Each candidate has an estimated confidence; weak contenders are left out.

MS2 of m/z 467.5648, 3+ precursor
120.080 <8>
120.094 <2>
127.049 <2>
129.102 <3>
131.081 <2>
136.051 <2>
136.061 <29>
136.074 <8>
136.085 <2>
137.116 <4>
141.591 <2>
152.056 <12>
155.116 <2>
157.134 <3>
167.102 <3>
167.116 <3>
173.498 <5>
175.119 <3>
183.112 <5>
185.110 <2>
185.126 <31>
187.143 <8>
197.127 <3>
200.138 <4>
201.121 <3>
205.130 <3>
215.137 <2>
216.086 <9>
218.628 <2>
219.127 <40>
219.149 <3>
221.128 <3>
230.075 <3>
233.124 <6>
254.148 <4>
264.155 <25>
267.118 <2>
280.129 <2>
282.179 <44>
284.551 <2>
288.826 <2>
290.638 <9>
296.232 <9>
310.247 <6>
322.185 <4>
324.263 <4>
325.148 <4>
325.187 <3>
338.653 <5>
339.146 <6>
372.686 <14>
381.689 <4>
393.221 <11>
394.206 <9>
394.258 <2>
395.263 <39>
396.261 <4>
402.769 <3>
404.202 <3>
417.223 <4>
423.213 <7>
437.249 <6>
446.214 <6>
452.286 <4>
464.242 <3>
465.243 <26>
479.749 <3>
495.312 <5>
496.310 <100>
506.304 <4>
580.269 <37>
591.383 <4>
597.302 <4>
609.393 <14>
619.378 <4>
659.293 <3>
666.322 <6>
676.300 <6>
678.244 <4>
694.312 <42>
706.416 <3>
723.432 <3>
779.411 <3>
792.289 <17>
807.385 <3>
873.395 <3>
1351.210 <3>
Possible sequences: {"R(+10.01)SAS(+79.97)ADNLTLPR(+10.01)": "secure, 98%"}
Modifications: a heavy SILAC label on R1, phosphorylation on S4 and a heavy SILAC label on R12 | Molecular formula: C41[13C]12H94N11[15N]8O22P | Mass error: +0.1 ppm | Bonds covered: 8 of 11 | Source protein: Cyclin-Y (CCNY, Q8ND76) | Location: 323-334 | Protein's organism: Homo sapiens | Order not shown by the fragments: R1-S2, S4-D6
Peaks accounted for: 141.59 is y2++, 167.12 is y1-H2O, 185.13 is y1, 187.14 is internal LT-CO, 197.13 is internal LT-H2O, 215.14 is internal LT, 230.08 is internal DN, 233.12 is b5-H3PO4++, 254.15 is b2, 282.18 is y2, 290.64 is b6-H3PO4++, 325.19 is b3, 394.21 is b4-H3PO4, 395.26 is y3, 396.26 is y3 isotope, 404.20 is b8-H3PO4++, 465.24 is b5-H3PO4, 496.31 is y4, 580.27 is b6-H3PO4, 591.38 is y5-H2O, 609.39 is y5, 678.24 is b6, 694.31 is b7-H3PO4, 706.42 is y6-NH3, 723.43 is y6, 792.29 is b7

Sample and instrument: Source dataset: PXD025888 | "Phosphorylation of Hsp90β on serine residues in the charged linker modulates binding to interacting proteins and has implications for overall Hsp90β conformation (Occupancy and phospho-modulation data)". The sample derives from Homo sapiens. Measured on Orbitrap Fusion.